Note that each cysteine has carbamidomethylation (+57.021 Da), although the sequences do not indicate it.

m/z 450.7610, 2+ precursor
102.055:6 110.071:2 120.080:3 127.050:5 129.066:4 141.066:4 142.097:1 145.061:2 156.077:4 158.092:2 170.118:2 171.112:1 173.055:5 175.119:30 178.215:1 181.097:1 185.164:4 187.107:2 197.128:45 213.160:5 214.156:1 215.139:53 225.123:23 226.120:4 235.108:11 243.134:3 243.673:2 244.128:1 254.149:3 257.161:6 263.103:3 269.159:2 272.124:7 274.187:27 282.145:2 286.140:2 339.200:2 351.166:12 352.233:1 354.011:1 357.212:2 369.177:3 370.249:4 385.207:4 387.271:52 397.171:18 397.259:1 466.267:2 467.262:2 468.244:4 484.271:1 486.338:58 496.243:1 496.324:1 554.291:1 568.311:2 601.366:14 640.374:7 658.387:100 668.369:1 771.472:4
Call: ELGDVLVR, high
Mods: none
Elemental formula: C39H69N11O13
Share of listed intensity explained: 76%
Bond coverage: 7 of 7
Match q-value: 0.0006
Observed mass: 899.507 Da
Fragment ions:
- 658.387: y6+
- 486.338: y4+
- 215.139: a2+
- 387.271: y3+
- 175.119: y1+
- 274.187: y2+
- 225.123: b2-H2O+
- 397.171: b4-H2O+
- 601.366: y5+
- 640.374: y6-H2O+
- 272.124: internal GDV
- 257.161: y2-NH3+
- 102.055: a1+
- 173.055: internal GD
- 213.160: internal VL
- 771.472: y7+
- 185.164: internal VL-CO
- 385.207: internal LGDV
- 243.134: b2+
- 158.092: y1-NH3+
- 286.140: internal LGD
- 145.061: internal GD-CO
- 282.145: b3-H2O+
- 243.673: y4++
- 496.243: b5-H2O+
- 171.112: internal LG

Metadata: The proteins had been digested by trypsin. Instrument = Orbitrap Fusion Lumos.